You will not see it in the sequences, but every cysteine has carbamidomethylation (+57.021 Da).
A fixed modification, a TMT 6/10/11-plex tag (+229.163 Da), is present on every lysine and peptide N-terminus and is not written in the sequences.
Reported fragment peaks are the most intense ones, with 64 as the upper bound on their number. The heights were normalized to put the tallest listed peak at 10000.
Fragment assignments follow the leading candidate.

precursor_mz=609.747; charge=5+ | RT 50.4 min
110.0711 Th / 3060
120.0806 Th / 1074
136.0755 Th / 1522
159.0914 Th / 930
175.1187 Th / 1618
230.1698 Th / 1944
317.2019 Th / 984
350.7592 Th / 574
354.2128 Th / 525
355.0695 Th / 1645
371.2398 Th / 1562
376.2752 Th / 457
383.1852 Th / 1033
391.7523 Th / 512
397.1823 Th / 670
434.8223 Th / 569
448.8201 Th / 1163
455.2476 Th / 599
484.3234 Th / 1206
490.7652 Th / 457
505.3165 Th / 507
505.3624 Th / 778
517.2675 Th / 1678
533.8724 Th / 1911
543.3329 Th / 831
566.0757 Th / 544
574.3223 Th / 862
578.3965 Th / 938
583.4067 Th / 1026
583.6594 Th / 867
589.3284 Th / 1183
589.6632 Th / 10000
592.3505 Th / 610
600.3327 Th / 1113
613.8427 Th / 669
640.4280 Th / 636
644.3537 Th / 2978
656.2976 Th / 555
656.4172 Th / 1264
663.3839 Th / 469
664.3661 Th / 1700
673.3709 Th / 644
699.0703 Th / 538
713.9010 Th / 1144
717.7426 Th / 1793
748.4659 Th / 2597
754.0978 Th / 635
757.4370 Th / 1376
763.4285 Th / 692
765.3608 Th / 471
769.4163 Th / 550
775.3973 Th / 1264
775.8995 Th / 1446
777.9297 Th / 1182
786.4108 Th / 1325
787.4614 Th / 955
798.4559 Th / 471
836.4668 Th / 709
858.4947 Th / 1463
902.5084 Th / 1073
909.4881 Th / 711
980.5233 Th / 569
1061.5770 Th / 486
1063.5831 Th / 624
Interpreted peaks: [(110.0711, "immonium H"), (175.1187, "y1"), (230.1698, "cleaved tag"), (350.7592, "b2^2+"), (354.2128, "y3-NH3"), (371.2398, "y3"), (448.8201, "b4^2+"), (484.3234, "y4"), (505.3624, "b5^2+"), (517.2675, "y13^3+"), (533.8724, "b6^2+"), (583.4067, "b7^2+"), (640.4280, "b8^2+"), (644.3537, "y5"), (656.2976, "int(PERSEG)"), (717.7426, "b16^3+"), (748.4659, "b10^2+"), (757.4370, "y6"), (763.4285, "b17^3+"), (775.3973, "y13^2+"), (775.8995, "y13^2+ isotope")]
Top hit: LKPVIGVNTDPERSEGHLCLPVR
Certainty: firm
Formula: C128[13C]8H228N36[15N]2O38S | Share of listed intensity explained: 40% | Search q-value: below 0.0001 | Protein: NAD kinase 2, mitochondrial (Nadk2, Q8C5H8) | Neutral mass: 3043.699 Da | Order taken from the database: L1-K2, P3-V4, T9-D10, P11-G16, P21-V22

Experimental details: Sample organism: Mus musculus. Recorded for this sample: strain: C57BL/6N; sex: male and female mixed in TMT set. Proteins were proteolysed with trypsin. The measurements used Orbitrap Exploris 240 as the mass spectrometer and HCD for fragmentation.